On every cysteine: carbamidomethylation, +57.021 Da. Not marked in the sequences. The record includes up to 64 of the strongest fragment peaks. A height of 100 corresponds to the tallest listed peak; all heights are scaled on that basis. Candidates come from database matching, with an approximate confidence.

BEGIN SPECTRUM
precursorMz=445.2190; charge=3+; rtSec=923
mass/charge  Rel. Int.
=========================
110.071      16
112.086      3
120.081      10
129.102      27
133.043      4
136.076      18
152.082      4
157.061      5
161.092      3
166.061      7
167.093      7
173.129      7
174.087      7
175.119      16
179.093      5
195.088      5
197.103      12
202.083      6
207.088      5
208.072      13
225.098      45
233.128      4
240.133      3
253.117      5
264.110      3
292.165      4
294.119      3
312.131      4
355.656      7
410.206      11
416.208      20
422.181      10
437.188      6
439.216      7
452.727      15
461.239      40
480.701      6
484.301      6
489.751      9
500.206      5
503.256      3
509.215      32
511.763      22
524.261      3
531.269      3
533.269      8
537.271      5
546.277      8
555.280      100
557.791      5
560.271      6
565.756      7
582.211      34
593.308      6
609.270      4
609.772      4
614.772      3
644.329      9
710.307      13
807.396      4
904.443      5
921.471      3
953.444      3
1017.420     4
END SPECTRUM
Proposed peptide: SHSTPYCGLRR
P(correct): 90%
PTMs: only the fixed ones
Elemental formula: C55H88N20O17S
Precursor mass error: -0.4 ppm
Share of listed intensity explained: 53%
Precursor neutral mass: 1332.635 Da
Residues the ladder does not order: P5-R10
Ions assigned: 175.119: y1, 921.471: y7, 461.239: y7^2, 511.763: y8^2, 555.280: y9^2, 416.208: y10^3, 225.098: b2, 312.131: b3, 484.301: y4-NH3, 644.329: y5-NH3, 807.396: y6-NH3, 904.443: y7-NH3, 452.727: y7-NH3^2, 546.277: y9-H2O^2, 207.088: b2-H2O, 294.119: b3-H2O, 197.103: a2, 439.216: precursor-H2O^3, 110.071: immonium H, 112.086: immonium R-NH3, 133.043: immonium C(cam), 136.076: immonium Y

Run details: Recorded for this sample: run type: standard. MS2 fragmentation method: HCD. The sample consists of synthetic peptides.